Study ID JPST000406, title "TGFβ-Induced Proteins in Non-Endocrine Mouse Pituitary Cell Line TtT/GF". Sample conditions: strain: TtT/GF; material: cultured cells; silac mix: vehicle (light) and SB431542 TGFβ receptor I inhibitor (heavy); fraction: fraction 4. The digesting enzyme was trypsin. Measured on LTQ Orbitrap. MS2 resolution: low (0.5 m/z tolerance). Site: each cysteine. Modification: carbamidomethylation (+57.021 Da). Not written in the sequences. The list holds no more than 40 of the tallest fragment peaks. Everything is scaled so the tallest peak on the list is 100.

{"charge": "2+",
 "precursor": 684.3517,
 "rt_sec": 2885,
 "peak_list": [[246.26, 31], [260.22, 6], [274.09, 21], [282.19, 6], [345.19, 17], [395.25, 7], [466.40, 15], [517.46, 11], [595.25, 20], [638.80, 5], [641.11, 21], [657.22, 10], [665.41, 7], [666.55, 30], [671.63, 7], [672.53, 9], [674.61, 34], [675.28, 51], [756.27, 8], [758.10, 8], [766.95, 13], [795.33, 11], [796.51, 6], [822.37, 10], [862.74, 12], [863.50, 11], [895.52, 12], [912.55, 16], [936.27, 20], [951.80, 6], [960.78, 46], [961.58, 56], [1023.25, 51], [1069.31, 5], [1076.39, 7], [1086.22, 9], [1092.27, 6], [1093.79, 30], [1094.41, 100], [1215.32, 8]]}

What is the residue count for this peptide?
Peptide length = 12 residues.

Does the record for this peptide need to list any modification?
Yes, the following: a heavy SILAC label on K12.

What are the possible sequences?
CIASNQVEALEK(+6) (very high, 99%)

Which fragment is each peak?
a2 (246.26) | b2 (274.09) | y2 (282.19) | b3 (345.19) | y3 (395.25) | y4 (466.40) | y5 (595.25) | b6-NH3 (657.22) | p-H2O++ (675.28) | b7-NH3 (756.27) | y7 (822.37) | y8 (936.27) | y9 (1023.25) | b10-NH3 (1069.31) | y10-H2O (1076.39) | b10 (1086.22) | y10 (1094.41) | b11 (1215.32)